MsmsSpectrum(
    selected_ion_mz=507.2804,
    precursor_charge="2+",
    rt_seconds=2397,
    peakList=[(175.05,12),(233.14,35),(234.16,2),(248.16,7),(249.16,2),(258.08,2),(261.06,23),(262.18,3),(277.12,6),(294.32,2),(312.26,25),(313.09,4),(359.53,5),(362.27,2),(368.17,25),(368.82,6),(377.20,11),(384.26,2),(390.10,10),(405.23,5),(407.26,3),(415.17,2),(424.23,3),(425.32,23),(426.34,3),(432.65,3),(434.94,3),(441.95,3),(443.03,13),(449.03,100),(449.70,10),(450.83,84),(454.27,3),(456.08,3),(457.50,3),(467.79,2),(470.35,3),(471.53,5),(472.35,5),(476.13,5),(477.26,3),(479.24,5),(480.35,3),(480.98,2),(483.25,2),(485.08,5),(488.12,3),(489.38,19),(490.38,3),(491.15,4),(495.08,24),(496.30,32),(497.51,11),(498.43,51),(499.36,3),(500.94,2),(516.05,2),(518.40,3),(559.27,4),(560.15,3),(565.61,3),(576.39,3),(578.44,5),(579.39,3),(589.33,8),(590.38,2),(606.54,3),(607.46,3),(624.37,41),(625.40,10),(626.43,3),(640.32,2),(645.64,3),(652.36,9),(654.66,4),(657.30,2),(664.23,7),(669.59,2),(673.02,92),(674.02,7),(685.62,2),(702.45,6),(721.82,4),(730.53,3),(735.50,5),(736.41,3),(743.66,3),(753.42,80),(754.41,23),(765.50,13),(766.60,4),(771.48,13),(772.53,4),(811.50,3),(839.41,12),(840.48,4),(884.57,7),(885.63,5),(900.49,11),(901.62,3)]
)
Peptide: IFEQALHR
Chance of being right: 99%
Modifications: none | Elemental formula: C46H72N14O12 | Theoretical neutral mass: 1012.5454 Da | Mass error: +0.8 ppm | Intensity explained: 51% | Observed mass: 1012.546 Da | Order not shown by the fragments: none
Fragment ions: {"175.05": "y1", "312.26": "y2", "425.32": "y3", "496.30": "y4", "624.37": "y5", "753.42": "y6", "377.20": "y6++", "900.49": "y7", "450.83": "y7++", "261.06": "b2", "390.10": "b3", "589.33": "b5", "702.45": "b6", "839.41": "b7", "407.26": "y3-H2O", "479.24": "y4-NH3", "368.17": "y6-H2O++", "233.14": "a2", "362.27": "a3", "498.43": "prec-H2O++", "426.34": "y3 isotope", "590.38": "b5 isotope", "625.40": "y5 isotope", "754.41": "y6 isotope", "840.48": "b7 isotope", "901.62": "y7 isotope"}

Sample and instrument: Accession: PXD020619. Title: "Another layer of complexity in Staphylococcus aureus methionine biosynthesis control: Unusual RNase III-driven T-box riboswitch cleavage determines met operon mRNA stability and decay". The sample is from Staphylococcus aureus subsp. aureus str. Newman. Conditions of this sample: strain: Newman; material: cells; medium: chemically defined medium without methionine; treatment: methionine addition after methionine deprivation; dose: 10 mM methionine; time: 240 min after methionine addition; method: Orbitrap Elite, label-free. Protein digestion was performed with trypsin. Fragmentation mode: CID. Fragments were measured at unit resolution, so match them within 0.5 m/z.